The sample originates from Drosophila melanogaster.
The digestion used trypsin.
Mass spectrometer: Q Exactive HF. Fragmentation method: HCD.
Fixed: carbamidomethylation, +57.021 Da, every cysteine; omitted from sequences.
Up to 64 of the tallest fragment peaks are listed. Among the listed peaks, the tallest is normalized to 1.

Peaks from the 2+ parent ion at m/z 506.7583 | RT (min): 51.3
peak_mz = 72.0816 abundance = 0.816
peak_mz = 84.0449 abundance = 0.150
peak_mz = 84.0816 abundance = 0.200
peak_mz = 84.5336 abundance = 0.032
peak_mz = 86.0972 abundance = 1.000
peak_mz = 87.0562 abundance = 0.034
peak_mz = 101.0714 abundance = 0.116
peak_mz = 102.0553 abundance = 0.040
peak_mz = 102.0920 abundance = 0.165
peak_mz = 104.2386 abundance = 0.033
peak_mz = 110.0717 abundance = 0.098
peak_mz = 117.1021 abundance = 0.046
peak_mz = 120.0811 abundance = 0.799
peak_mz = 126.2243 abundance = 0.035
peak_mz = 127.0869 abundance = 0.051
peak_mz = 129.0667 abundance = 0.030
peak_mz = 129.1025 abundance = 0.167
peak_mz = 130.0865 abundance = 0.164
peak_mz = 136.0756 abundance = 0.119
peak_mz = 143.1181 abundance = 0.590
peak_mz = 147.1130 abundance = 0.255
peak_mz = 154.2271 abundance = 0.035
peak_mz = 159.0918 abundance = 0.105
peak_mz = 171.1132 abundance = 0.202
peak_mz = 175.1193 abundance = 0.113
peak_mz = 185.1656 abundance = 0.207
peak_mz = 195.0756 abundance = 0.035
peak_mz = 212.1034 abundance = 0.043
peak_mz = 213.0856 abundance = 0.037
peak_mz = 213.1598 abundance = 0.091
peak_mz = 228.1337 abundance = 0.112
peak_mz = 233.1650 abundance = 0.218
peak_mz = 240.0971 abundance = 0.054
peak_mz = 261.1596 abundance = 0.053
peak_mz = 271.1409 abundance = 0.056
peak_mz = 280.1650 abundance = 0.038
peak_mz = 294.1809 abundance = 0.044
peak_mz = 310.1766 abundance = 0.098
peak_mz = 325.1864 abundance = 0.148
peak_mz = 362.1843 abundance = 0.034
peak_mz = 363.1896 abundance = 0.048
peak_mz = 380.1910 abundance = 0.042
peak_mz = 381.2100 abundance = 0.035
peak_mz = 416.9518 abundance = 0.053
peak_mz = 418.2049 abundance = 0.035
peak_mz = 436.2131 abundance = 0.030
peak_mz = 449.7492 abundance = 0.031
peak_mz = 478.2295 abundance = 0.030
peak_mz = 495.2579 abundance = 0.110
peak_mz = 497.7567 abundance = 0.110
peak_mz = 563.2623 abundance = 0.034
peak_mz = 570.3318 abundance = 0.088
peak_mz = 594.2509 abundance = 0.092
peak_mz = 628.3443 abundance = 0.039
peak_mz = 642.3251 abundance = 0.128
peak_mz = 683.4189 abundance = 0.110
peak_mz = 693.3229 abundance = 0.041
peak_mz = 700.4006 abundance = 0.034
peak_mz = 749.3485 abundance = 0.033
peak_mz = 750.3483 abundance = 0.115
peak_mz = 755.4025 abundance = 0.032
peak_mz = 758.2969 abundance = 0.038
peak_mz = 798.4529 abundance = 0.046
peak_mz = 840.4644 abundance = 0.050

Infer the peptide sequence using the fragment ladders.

The uncharged mass of the precursor at m/z 506.7583 (2+) is 1011.502 Da.

With water plus a proton (19.018) as the starting point, the y ladder from the C-terminus reads:
y1 147.1130: +128.0952 = K
y2 294.1809: +147.0679 = F
y3 381.2100: +87.0291 = S
y4 495.2579: +114.0479 = N
y5 642.3251: +147.0672 = F
y6 755.4025: +113.0774 = L/I
MH+ - last y ion: 257.11 = a gap consistent with A + W, or E + Q

The steps fix [257.11]LFNSFK, where a mass stands for residues that they leave open. I and L are not distinguished.

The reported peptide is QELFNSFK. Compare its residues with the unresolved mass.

257.11 = QE (calculated 257.101)
The peptide's calculated mass is 1011.503 Da.

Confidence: confident, 99%
Ions assigned: [(84.0449, "imm. E-H2O"), (84.0816, "imm. K-NH3"), (86.0972, "imm. L/I"), (87.0562, "imm. N"), (101.0714, "a1+"), (102.0553, "imm. E"), (120.0811, "imm. F"), (129.1025, "y1-H2O+"), (130.0865, "y1-NH3+"), (147.1130, "y1+"), (240.0971, "b2-H2O+"), (294.1809, "y2+"), (381.2100, "y3+"), (478.2295, "y4-NH3+"), (495.2579, "y4+"), (497.7567, "parent-H2O++"), (642.3251, "y5+"), (755.4025, "y6+")]